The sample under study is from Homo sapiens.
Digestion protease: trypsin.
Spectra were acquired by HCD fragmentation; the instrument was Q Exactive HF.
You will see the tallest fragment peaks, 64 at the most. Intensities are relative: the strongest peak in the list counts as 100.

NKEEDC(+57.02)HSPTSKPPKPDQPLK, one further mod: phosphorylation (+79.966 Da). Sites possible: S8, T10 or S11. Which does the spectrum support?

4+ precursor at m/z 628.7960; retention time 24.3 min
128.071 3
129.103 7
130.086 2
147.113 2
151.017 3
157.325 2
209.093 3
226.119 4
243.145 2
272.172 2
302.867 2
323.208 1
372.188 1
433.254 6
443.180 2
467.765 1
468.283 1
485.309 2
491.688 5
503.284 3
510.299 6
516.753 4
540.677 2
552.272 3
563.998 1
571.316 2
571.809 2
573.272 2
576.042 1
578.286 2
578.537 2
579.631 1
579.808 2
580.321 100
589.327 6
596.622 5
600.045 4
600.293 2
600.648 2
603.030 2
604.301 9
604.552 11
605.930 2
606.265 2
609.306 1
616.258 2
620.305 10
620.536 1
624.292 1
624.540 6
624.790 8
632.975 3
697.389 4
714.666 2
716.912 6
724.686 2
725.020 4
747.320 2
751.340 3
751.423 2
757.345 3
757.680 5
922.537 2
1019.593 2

The fragment evidence, b(8)^2 at 540.677 and y(13)^2 at 716.912, agrees with S8 but not with T10. Fits S8, not S11: b(8)^2 at 540.677 and y(13)^2 at 716.912. Position of the modification: S8. Written out: NKEEDC(+57.02)HS(+79.97)PTSKPPKPDQPLK.

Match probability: 0.99
Fragment assignments: 604.552 p-H3PO4^4 13C, 604.301 p-H3PO4^4, 624.790 p-NH3^4 13C, 129.103 y(1)-H2O, 510.299 y(9)^2, 624.540 p-NH3^4, 716.912 y(13)^2, 757.680 y(19)^3 13C, 491.688 b(8)-H3PO4^2, 697.389 y(6), 226.119 b(2)-NH3, 632.975 y(16)^3, 757.345 y(19)^3, 616.258 b(5), 1019.593 y(9), 606.265 b(15)^3 13C, 485.309 y(4), 130.086 y(1)-NH3, 147.113 y(1), 243.145 b(2), 751.423 y(14)-H3PO4^2, 922.537 y(8), 540.677 b(8)^2, 605.930 b(15)^3, 323.208 int(KPP), 624.292 p-H2O^4, 372.188 b(3), 468.283 y(4)-NH3, 579.631 y(15)^3